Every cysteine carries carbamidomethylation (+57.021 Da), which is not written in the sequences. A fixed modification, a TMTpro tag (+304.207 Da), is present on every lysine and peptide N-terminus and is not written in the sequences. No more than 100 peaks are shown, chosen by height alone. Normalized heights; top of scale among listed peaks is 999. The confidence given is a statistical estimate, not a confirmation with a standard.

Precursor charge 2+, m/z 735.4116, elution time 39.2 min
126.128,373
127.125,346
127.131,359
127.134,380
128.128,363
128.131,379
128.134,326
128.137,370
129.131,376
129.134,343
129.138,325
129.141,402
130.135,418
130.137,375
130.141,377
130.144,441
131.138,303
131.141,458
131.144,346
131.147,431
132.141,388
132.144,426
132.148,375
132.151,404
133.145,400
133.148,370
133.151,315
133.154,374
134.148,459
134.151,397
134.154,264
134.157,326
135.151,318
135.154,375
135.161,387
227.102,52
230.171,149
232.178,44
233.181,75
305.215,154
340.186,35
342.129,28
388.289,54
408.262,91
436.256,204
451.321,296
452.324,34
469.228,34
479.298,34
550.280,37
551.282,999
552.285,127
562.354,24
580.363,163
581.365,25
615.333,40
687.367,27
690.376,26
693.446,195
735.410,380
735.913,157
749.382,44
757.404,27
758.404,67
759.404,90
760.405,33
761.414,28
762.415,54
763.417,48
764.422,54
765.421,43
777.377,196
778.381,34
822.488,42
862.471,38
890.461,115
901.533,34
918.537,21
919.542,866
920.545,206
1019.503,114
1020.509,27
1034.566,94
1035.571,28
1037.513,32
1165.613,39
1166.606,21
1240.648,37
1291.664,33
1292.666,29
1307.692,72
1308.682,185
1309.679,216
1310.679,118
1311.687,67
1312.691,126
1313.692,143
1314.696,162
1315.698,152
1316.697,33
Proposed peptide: MDPELEK - 0.99
Modified residues: only the fixed ones
Molecular formula: C52[13C]14H110N10[15N]4O20S
Monoisotopic mass: 1468.8093 Da
Share of listed intensity explained: 88%
Bond coverage: 6 of 6
Protein: Cytochrome c oxidase assembly protein COX16 homolog, mitochondrial (COX16, Q9P0S2)
Protein positions: 48-54
Order taken from the database: none
Labelled peaks: b(2) at 551.282, y(5) at 919.542, tag reporter at 134.148, tag reporter at 131.141, tag reporter at 130.144, tag reporter at 131.147, tag reporter at 132.144, tag reporter at 130.135, tag reporter at 132.151, tag reporter at 129.141, tag reporter at 133.145, tag reporter at 134.151, tag reporter at 132.141, tag reporter at 135.161, tag reporter at 127.134, prec++ at 735.410, tag reporter at 128.131, tag reporter at 130.141, tag reporter at 129.131, tag reporter at 132.148, tag reporter at 135.154, tag reporter at 130.137, tag reporter at 133.154, tag reporter at 126.128, tag reporter at 128.137, tag reporter at 133.148, tag reporter at 128.128, tag reporter at 127.131, tag reporter at 127.125, tag reporter at 131.144, tag reporter at 129.134, tag reporter at 134.157, tag reporter at 128.134, tag reporter at 129.138, tag reporter at 135.151, tag reporter at 133.151, tag reporter at 131.138, y(1) at 451.321, tag reporter at 134.154, y(5) M+1 at 920.545, b(1) at 436.256, b(4) at 777.377, y(3) at 693.446, y(2) at 580.363, prec++ M+1 at 735.913, tag ion at 305.215, b(2) M+1 at 552.285, b(5) at 890.461, b(6) at 1019.503, y(6) at 1034.566, a(1) at 408.262, int(PE) at 227.102, a(4) at 749.382, y(4) at 822.488, a(5) at 862.471, int(PEL) at 340.186, y(5)-H2O at 901.533, y(1) M+1 at 452.324, b(4) M+1 at 778.381, int(PELE) at 469.228, int(DPE) at 342.129, y(6) M+1 at 1035.571, b(6) M+1 at 1020.509, y(2) M+1 at 581.365, y(2)-H2O at 562.354

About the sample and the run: Sample origin: Homo sapiens. Sample conditions: material: cells. Proteolysis: trypsin. Fragmentation was carried out by HCD.